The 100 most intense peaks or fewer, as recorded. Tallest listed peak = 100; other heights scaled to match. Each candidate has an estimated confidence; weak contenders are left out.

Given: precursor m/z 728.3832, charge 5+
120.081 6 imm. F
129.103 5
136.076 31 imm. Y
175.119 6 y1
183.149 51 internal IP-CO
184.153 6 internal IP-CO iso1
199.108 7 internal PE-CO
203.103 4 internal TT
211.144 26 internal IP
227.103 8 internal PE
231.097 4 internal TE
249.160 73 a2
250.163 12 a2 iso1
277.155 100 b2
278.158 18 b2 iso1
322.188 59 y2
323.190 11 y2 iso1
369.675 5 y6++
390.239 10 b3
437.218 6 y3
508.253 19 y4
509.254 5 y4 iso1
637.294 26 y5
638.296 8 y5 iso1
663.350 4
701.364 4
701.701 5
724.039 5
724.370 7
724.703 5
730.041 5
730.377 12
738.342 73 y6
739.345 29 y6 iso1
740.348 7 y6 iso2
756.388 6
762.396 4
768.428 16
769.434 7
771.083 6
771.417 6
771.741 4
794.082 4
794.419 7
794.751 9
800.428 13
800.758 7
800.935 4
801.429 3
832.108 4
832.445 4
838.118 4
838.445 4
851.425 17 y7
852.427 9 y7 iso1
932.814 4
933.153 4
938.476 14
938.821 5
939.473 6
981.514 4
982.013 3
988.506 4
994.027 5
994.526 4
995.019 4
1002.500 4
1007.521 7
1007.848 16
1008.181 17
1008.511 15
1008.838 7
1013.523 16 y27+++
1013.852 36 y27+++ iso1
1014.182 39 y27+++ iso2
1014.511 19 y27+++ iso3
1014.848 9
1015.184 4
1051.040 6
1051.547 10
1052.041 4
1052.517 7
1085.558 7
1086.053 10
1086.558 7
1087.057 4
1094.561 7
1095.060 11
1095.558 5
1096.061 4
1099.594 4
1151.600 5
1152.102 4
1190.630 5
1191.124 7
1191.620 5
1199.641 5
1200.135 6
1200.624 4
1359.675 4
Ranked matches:
* IYIPLPEPHARAAMFKLHLGTTQNSLTEADFR (90%)
Precursor error: -2.2 ppm
Cleavages seen: 10 of 31
Protein: Vacuolar protein sorting-associated protein 4B (VPS4B, O75351)
Position in protein: 296-327
Species: Homo sapiens

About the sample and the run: The biological source of the sample is Homo sapiens. Enzyme used for proteolysis: trypsin. Frag. method: HCD.